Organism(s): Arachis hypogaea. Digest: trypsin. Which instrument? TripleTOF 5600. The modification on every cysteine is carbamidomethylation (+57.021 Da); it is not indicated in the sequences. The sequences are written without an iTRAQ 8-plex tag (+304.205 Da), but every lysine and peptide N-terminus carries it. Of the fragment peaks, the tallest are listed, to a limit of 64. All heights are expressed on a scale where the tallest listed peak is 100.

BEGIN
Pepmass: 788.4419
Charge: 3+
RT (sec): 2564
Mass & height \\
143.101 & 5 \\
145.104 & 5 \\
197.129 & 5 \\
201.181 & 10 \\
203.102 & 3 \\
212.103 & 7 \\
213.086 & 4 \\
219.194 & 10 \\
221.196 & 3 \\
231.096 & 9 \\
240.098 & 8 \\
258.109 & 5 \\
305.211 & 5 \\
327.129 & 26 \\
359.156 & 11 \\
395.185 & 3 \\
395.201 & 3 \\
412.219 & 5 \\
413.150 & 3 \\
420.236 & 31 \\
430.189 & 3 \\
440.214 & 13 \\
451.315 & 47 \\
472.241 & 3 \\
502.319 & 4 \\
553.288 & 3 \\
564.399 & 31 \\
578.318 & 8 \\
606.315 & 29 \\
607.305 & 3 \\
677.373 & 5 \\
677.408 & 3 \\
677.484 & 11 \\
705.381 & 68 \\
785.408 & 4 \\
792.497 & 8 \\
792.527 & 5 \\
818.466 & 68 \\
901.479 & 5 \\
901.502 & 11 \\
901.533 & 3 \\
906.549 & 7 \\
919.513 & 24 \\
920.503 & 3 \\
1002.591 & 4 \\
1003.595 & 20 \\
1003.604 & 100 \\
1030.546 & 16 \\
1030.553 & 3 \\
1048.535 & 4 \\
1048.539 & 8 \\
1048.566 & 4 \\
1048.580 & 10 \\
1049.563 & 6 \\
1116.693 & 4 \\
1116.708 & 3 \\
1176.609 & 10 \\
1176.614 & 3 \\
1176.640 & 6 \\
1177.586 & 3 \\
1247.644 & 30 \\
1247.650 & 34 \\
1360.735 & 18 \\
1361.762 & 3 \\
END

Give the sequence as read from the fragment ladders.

A precursor at m/z 788.4419 with charge 3+ means a neutral mass of 2362.304 Da.

y ions: C-terminus first, starting mass water plus a proton (19.018):
y1 451.315: +432.297 = K(+304.21)
y2 564.399: +113.084 = L/I
y3 677.484: +113.085 = L/I
y5 906.549: +229.065 = perhaps D + N (order unknown)
y6 1003.604: +97.055 = P
y7 1116.693: +113.089 = L/I
Spacing between the final y ion and MH+: 1246.62 = residues not identified by this step

b ions: N-terminus first, starting mass one proton (1.007):
b1 420.236: +419.229 = D with the terminal +304.21
b2 606.315: +186.079 = W
b3 705.381: +99.066 = V
b4 818.466: +113.085 = L/I
b5 919.513: +101.047 = T
b6 1048.566: +129.053 = E
b7 1176.614: +128.048 = Q
b8 1247.650: +71.036 = A
b9 1360.735: +113.085 = L/I

Together the steps give DWVLTEQALP(229.065 Da)LLK, with each open stretch written as its mass. Leu and Ile weigh the same, so both are written L.

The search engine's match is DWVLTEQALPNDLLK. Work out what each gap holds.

229.065 = ND (calculated 229.070)
The peptide's calculated mass is 2362.336 Da.

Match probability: 99%
Annotated peaks:
int TE-CO	203.102
int PN	212.103
int TE-H2O	213.086
int TE	231.096
int EQ-H2O	240.098
int EQ	258.109
tag ion	305.211
int PND	327.129
int TEQ	359.156
b1	420.236
int TEQA	430.189
int LPND	440.214
y1	451.315
y2	564.399
a2	578.318
b2	606.315
y3	677.484
b3	705.381
b4	818.466
b5-H2O	901.502
y5	906.549
b5	919.513
y6	1003.604
b6-H2O	1030.553
b6	1048.566
y7	1116.693
b7	1176.614
b8	1247.650
b9	1360.735